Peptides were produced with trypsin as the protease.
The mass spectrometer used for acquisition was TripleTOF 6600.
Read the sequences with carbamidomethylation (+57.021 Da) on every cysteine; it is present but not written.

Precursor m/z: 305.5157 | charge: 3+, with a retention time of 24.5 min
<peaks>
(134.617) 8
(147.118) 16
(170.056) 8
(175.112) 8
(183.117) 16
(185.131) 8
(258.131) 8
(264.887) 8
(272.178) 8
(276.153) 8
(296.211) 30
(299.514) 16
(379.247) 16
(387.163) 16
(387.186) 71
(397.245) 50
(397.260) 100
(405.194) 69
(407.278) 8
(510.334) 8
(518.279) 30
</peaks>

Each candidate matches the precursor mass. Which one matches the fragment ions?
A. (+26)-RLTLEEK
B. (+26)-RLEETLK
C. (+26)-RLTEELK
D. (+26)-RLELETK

A, i.e. (+26)-RLTLEEK. How many b and y ions match? 8 for A, 3 for B, 5 for C and 3 for D.

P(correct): 85%
Peak assignments:
- 147.12: y1+
- 183.12: b1+
- 276.15: y2+
- 296.21: b2+
- 299.51: parent-H2O+++
- 379.25: b3-H2O+
- 387.19: y3-H2O+
- 397.26: b3+
- 405.19: y3+
- 510.33: b4+
- 518.28: y4+